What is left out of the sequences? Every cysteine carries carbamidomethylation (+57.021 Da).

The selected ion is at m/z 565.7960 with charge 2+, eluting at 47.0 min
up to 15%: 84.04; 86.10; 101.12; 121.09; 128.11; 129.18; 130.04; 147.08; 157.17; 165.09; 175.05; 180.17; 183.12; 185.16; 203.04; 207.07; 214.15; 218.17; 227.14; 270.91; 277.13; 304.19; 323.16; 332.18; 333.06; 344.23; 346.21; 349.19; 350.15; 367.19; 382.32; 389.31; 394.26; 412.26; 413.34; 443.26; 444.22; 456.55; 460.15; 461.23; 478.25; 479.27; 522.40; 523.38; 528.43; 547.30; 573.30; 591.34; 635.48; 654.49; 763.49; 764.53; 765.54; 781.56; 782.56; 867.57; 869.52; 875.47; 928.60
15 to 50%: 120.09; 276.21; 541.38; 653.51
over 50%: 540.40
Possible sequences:
* DSFQLPPGAAK - 0.99
Modified residues: none | Elemental formula: C51H79N13O16 | Theoretical neutral mass: 1129.5768 Da | Precursor error: +0.6 ppm | Explained intensity: 72% | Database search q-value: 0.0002 | Protein match: Uncharacterized protein (TGME49_245640, A0A125YPZ5) | Species: Toxoplasma gondii
Fragment annotation:
imm L/I	86.10
imm F	120.09
y1-H2O	129.18
a2	175.05
b2-H2O	185.16
b2	203.04
y2	218.17
y6^2	270.91
b3-H2O	332.18
y4	346.21
b3	350.15
y5	443.26
y5 13C	444.22
b4-H2O	460.15
b4	478.25
b4 13C	479.27
y6-H2O	522.40
y6	540.40
y6 13C	541.38
b5	591.34
y7	653.51
y7 13C	654.49
y8-H2O	763.49
y8-NH3	764.53
y8-NH3 13C	765.54
y8	781.56
y8 13C	782.56

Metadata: The sample was obtained from Toxoplasma gondii. enzyme=trypsin. The peptides were measured on Orbitrap Eclipse. Fragment masses are of low resolution, good to about 0.5 m/z.